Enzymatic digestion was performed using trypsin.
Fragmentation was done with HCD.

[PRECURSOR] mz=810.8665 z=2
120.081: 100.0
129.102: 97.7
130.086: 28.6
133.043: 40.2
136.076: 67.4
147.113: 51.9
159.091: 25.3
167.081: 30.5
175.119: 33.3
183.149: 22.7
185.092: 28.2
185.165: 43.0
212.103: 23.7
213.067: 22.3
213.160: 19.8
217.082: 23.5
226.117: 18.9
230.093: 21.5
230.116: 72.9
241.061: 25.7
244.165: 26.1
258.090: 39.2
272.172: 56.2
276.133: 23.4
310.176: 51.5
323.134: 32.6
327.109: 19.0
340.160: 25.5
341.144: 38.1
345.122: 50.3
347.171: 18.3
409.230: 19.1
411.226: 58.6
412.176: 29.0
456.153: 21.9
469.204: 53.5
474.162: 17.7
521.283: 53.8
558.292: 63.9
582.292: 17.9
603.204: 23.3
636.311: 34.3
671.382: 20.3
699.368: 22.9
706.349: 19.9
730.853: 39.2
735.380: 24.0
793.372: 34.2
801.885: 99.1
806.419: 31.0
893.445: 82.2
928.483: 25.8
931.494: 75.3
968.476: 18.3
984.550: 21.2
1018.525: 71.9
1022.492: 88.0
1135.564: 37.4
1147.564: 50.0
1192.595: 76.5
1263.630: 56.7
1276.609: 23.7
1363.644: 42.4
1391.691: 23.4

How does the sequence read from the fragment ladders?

For the precursor at m/z 810.8665 in charge state 2+, the neutral mass is 1619.718 Da.

y ladder as read from the C-terminus, with water plus a proton (19.018) as the base:
y1 147.113: +128.095 = K
y2 310.176: +163.063 = Y
y3 411.226: +101.050 = T
y4 558.292: +147.066 = F
y5 671.382: +113.090 = L/I
y7 931.494: +260.112 = a gap, perhaps L/I + M(+15.99), or P + Y
y8 1018.525: +87.031 = S
y9 1147.564: +129.039 = E
y10 1276.609: +129.045 = E
y11 1363.644: +87.035 = S
From the last y ion to the intact peptide (MH+): 257.08 = a gap, perhaps C(+57.02) + P, or E + Q

Series: b; read from: N-terminus; start: a proton (1.007):
b2 258.090: +257.083 = a gap, perhaps C(+57.02) + P, or E + Q
b3 345.122: +87.032 = S
b4 474.162: +129.040 = E
b5 603.204: +129.042 = E

Sequence with mass gaps: [gap 257.083]SEES[gap 260.112]LFTYK. Mass does not tell L from I, so L stands for either.

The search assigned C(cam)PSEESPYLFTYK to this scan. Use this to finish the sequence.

The gap of 257.083 is C(cam)P, calculated 257.083.
The gap of 260.112 is PY, calculated 260.116.
Total: 1619.718 Da calculated, 1619.718 Da from the precursor.

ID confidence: 99%
Fragment assignments: y1 +K = 147.11 | y2 +Y = 310.18 | y3 +T = 411.23 | y4 +F = 558.29 | y5 +L = 671.38 | y7 +PY = 931.49 | y8 +S = 1018.53 | y9 +E = 1147.56 | y10 +E = 1276.61 | y11 +S = 1363.64 | y12++ +P = 730.85 | b2 +C(cam)P = 258.09 | b3 +S = 345.12 | b4 +E = 474.16 | b5 +E = 603.20 | y1-H2O = 129.10 | y1-NH3 = 130.09 | b3-H2O = 327.11 | b4-H2O = 456.15 | a1 = 133.04 | a2 = 230.09 | imm. F = 120.08 | imm. Y = 136.08